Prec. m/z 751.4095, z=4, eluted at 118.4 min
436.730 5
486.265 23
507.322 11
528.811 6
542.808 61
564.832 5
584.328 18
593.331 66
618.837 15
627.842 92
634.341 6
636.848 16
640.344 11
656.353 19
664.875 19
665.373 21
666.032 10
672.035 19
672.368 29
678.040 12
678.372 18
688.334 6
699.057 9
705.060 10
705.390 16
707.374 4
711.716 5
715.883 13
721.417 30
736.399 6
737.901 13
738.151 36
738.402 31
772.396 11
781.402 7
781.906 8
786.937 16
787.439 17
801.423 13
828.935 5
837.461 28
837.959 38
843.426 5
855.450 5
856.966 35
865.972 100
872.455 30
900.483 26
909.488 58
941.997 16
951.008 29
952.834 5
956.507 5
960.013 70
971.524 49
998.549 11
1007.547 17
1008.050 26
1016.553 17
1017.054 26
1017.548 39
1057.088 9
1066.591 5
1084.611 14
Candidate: KAMLEDIAVLTSGTMIAEDLGLKLENVK [0.99]
Mods: none
Molecular formula: C131H228N32O43S2
Calculated monoisotopic mass: 3001.6079 Da
Explained intensity: 82%
Neutral mass: 3001.609 Da
Peak identities:
ion	m/z
b8^2+	436.730
b9^2+	486.265
y9^2+	507.322
b10^2+	542.808
y10^2+	564.832
b11-H2O^2+	584.328
b11^2+	593.331
b12-H2O^2+	627.842
b12^2+	636.848
y18^3+	640.344
b13-H2O^2+	656.353
y12^2+	664.875
y12^2+ iso1	665.373
y19^3+	678.040
y19^3+ iso1	678.372
b6	688.334
b14-NH3^2+	707.374
b14^2+	715.883
y13^2+	721.417
b15-H2O^2+	772.396
b15^2+	781.402
b15^2+ iso1	781.906
y14^2+	786.937
y14^2+ iso1	787.439
b7	801.423
b16-H2O^2+	828.935
y15^2+	837.461
y15^2+ iso1	837.959
y16-H2O^2+	856.966
y16^2+	865.972
b8	872.455
y17-H2O^2+	900.483
y17^2+	909.488
y18-H2O^2+	951.008
b27^3+	952.834
y18^2+	960.013
b9	971.524
y19-H2O^2+	1007.547
y19-H2O^2+ iso1	1008.050
y19^2+	1016.553
y19^2+ iso1	1017.054
y19^2+ iso2	1017.548
y20-H2O^2+	1057.088
b10-H2O	1066.591
b10	1084.611

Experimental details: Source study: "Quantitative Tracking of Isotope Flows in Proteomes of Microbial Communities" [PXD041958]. Sample conditions: organism: acid mine drainage microbial community; material: biofilm; time: time point 0; setting: laboratory bioreactor, 40 °C, aerobic. Proteins were proteolysed with trypsin. Fragmentation: CID; instrument: LTQ Orbitrap Velos.